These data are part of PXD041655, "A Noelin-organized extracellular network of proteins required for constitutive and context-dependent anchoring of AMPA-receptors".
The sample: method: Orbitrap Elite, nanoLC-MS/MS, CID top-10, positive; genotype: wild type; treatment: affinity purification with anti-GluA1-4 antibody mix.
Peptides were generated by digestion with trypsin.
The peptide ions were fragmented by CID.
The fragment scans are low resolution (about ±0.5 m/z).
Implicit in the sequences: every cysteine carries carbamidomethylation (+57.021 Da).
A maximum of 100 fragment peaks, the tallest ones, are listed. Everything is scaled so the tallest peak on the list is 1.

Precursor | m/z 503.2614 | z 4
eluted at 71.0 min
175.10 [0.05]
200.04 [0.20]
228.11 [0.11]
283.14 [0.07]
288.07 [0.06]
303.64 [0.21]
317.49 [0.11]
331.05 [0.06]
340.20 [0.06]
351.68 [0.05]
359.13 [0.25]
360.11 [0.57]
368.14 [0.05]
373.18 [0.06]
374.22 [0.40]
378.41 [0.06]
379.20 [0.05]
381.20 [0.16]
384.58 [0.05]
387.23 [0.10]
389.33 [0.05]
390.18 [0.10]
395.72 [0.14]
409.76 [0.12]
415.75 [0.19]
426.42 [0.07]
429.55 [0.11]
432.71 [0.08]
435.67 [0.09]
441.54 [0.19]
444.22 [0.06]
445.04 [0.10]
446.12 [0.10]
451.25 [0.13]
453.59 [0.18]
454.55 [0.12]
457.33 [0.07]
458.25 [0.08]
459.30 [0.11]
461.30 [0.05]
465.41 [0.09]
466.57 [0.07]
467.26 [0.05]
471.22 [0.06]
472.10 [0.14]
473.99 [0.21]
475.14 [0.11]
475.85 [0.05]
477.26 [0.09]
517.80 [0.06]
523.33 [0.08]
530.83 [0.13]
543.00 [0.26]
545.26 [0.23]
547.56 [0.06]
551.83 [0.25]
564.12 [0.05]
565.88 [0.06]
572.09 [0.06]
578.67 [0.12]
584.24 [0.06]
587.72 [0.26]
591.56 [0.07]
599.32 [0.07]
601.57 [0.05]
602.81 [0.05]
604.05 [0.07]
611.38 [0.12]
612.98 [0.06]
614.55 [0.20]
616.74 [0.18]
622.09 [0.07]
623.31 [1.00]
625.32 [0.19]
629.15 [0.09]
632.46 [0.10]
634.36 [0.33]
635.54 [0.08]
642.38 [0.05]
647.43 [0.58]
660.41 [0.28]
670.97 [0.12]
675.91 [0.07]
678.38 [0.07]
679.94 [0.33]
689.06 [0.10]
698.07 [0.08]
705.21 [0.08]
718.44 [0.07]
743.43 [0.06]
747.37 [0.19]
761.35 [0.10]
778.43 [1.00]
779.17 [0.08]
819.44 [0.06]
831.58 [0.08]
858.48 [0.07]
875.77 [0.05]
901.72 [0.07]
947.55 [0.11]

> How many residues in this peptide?
18 amino acid residues.

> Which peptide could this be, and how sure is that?
GYHYIIANLGFTDGDLLK [firm]

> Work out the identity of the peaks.
- y3, 373.18
- y5, 545.26
- y6, 660.41
- y7, 761.35
- y12^2, 632.46
- y13^2, 689.06
- b5, 634.36
- b6, 747.37
- b6^2, 374.22
- b7^2, 409.76
- b9^2, 523.33
- b10^2, 551.83
- b11^2, 625.32
- b12^2, 675.91
- b15^2, 819.44
- y6-H2O, 642.38
- y7-H2O, 743.43
- y12-H2O^2, 623.31
- y13-H2O^2, 679.94
- b3-H2O, 340.20
- b5 M+1, 635.54

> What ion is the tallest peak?
The peak at m/z 623.31 is assigned to y12-H2O^2, which represents the last 12 residues (ANLGFTDGDLLK), charge 2+ after loss of water.

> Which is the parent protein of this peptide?
Glutamate receptor 2 (Gria2, P23819, Mus musculus), residues 232 to 249; number of other genes with the same peptide: 1.